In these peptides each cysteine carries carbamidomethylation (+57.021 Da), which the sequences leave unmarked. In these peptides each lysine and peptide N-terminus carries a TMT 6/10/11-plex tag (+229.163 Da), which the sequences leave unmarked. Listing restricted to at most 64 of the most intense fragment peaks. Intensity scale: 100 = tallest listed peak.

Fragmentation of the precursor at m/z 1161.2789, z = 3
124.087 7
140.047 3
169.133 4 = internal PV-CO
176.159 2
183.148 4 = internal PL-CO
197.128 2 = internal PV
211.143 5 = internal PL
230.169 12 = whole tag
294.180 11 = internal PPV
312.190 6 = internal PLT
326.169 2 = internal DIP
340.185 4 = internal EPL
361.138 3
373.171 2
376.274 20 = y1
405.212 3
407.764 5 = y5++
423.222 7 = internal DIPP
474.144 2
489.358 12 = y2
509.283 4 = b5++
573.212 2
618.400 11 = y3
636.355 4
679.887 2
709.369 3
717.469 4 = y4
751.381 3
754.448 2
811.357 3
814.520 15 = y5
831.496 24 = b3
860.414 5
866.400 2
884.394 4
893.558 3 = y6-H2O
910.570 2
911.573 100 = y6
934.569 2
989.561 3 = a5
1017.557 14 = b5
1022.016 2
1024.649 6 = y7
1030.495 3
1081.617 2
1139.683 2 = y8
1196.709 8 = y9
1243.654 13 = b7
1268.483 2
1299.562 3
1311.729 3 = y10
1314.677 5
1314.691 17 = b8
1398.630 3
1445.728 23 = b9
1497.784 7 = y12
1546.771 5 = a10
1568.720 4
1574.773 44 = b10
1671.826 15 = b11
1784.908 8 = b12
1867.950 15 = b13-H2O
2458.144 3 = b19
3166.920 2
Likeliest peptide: EKDGEPEAMEPLTVGEN(+0.98)GDIPPVEIK (confidence 98%)
Molecular formula: C144[13C]12H252N31[15N]3O52S
Mass error: -0.2 ppm
Share of listed intensity explained: 84%
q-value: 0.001
Protein: b(0,+)-type amino acid transporter 1 (NEMVEDRAFT_v1g167234, A7S703)
Position in protein: 6-31
Observed mass: 3480.815 Da

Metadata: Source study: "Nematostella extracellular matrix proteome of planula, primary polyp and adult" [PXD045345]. Taxon: Nematostella vectensis. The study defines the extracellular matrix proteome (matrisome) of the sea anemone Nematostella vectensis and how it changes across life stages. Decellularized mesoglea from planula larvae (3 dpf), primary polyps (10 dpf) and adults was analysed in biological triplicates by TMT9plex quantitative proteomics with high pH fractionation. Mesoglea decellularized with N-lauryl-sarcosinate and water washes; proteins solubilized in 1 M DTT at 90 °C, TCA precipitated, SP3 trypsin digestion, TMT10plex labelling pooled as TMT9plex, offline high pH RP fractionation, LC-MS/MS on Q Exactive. Proteins were digested with trypsin. Instrument for these spectra: Q Exactive.